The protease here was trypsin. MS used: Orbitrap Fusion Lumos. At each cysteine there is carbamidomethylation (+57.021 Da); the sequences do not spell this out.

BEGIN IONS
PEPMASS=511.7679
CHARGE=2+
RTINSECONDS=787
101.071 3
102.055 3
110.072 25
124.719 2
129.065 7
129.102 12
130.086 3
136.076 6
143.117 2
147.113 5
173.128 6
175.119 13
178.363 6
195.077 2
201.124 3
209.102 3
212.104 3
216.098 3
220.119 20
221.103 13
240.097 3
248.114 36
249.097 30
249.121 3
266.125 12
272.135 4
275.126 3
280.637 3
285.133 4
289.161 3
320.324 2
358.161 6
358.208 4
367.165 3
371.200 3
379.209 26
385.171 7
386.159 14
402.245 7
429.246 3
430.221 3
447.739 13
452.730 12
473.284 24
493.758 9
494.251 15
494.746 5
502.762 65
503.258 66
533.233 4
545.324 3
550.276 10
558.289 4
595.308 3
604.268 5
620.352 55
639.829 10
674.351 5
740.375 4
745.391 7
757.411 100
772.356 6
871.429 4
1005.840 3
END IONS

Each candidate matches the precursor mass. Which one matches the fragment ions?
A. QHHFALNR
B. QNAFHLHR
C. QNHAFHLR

Result: A, QHHFALNR. b and y ion matches: 9 for A, 2 for B and 2 for C.

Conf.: 0.99
Fragment assignments: y1 at 175.119, y2 at 289.161, y3 at 402.245, y4 at 473.284, y5 at 620.352, y6 at 757.411, y6^2 at 379.209, y7^2 at 447.739, b2 at 266.125, y2-NH3 at 272.135, b2-H2O at 248.114, b2-NH3 at 249.097, b3-H2O at 385.171, b3-NH3 at 386.159, b5-NH3 at 604.268, a1 at 101.071, precursor-H2O^2 at 502.762, precursor-NH3^2 at 503.258, HH internal at 275.126, HF internal at 285.133, imm(H) at 110.072